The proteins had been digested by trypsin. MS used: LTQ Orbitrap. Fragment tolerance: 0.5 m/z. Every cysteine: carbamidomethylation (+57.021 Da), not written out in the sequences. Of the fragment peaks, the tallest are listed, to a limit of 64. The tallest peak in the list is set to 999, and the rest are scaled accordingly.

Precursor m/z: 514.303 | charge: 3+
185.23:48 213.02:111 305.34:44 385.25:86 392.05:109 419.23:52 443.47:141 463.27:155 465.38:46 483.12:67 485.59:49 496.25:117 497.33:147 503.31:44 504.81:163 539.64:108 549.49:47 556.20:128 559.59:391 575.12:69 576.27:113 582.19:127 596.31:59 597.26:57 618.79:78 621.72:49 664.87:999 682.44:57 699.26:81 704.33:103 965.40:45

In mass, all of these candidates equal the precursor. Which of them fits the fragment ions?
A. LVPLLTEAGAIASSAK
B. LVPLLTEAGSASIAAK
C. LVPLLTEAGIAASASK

The answer is A. Tally of matched b and y ions: 10 for A, 5 for B and 8 for C.

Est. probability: 0.99
Fragment assignments:
305.34,y3
392.05,y4
463.27,y5
576.27,y6
704.33,y8
503.31,y11^2
559.59,y12^2
664.87,y14^2
213.02,b2
419.23,b8^2
965.40,b10
483.12,b10^2
539.64,b11^2
618.79,b13^2
185.23,a2